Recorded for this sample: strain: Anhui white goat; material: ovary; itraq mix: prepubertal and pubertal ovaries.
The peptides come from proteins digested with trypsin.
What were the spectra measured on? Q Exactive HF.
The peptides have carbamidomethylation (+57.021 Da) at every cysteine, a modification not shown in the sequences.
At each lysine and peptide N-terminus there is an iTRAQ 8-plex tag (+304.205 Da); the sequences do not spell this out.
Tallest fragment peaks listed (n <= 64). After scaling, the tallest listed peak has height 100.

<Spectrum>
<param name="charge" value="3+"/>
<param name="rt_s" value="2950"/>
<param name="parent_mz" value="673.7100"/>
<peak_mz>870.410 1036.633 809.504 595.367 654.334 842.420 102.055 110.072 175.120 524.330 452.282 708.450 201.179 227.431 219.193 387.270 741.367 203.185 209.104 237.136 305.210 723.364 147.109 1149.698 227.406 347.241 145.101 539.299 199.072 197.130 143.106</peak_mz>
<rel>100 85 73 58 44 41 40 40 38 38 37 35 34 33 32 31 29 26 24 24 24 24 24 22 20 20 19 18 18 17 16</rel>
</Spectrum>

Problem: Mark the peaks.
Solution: 102.06 imm(E); 110.07 imm(H); 175.12 y1; 209.10 int AH; 237.14 int HV; 305.21 whole tag; 387.27 y3; 452.28 b1; 524.33 y4; 595.37 y5; 654.33 b3; 708.45 y6; 723.36 b4-H2O; 741.37 b4; 809.50 y7; 842.42 a5; 870.41 b5; 1036.63 y10; 1149.70 y11

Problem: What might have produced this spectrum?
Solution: FSDSEIGGITIAHVIR
Assignment confidence: firm

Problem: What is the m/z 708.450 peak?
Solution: m/z 708.450, ion y6, the last 6 residues (IAHVIR), charge 1+.

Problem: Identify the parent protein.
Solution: Signal transducer and activator of transcription (STAT6, A0A8C2Y3F5), residues 563 to 578.

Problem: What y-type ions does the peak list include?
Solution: y1, y3, y4, y5, y6, y7, y10 and y11.

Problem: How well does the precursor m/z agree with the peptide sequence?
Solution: Theory gives m/z 673.7107; the error is then -1.1 ppm.